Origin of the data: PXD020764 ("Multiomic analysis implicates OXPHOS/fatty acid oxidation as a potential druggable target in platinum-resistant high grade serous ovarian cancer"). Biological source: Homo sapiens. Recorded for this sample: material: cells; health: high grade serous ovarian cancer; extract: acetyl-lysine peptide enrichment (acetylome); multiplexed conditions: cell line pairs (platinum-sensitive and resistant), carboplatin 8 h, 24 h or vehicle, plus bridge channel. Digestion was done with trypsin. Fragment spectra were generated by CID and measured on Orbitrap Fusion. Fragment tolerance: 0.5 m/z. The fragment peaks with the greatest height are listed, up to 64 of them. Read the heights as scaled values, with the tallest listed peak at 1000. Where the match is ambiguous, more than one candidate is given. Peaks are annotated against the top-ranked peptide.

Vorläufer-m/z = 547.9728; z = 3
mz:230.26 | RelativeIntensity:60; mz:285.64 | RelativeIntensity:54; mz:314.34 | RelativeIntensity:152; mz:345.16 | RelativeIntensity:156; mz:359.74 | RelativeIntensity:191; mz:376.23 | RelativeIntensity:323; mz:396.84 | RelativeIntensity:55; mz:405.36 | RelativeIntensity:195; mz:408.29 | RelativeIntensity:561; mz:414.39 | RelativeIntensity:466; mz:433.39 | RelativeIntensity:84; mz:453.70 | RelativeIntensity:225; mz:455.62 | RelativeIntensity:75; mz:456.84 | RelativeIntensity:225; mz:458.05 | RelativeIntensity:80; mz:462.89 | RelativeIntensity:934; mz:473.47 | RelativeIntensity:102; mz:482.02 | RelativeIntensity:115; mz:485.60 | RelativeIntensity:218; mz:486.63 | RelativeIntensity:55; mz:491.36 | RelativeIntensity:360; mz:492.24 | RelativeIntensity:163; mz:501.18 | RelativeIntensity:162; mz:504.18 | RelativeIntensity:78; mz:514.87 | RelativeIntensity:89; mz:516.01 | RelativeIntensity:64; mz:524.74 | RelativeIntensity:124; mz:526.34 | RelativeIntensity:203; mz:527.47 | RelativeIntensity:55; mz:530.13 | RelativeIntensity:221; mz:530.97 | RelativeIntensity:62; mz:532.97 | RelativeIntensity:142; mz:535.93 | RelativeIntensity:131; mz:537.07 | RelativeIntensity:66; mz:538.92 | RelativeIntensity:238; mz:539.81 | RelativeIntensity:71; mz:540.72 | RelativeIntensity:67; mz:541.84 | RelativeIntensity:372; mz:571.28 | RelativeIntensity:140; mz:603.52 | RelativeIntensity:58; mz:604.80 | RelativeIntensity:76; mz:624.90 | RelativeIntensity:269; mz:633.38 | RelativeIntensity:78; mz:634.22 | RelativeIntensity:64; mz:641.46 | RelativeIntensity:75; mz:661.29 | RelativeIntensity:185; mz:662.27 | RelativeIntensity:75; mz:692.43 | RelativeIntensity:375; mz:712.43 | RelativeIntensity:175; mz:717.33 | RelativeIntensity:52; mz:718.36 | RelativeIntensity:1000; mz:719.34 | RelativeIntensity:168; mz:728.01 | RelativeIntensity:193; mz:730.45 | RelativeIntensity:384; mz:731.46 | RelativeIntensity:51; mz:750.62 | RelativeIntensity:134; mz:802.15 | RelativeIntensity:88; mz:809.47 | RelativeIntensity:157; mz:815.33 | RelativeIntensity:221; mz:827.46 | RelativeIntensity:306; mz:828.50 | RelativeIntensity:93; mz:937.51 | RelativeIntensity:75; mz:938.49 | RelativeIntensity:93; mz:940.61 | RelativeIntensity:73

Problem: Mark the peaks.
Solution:
376.23 → y1 +K(+229.16)
633.38 → y3 +SK(+42.01)
730.45 → y4 +P
827.46 → y5 +P
414.39 → y5++
462.89 → y6++ +P
491.36 → y7++ +G
571.28 → y8++ +C(+57.02)
433.39 → y10+++ +GV
345.16 → b1 +(+229.16)-D
501.18 → b3 +GV
661.29 → b4 +C(+57.02)
718.36 → b5 +G
359.74 → b5++
815.33 → b6 +P
408.29 → b6++
456.84 → b7++ +P
712.43 → y4-H2O
809.47 → y5-H2O
405.36 → y5-H2O++
624.90 → b10-H2O++
541.84 → precursor-H2O+++
662.27 → b4 13C
719.34 → b5 13C
731.46 → y4 13C
828.50 → y5 13C

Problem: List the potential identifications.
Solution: (+229.16)-DGVC(+57.02)GPPPSK(+42.01)K(+229.16)
Estimated confidence: high
Competing matches: none in contention

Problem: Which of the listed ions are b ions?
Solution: b1, b3, b4, b5, b6 and b7.

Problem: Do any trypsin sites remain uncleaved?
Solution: No.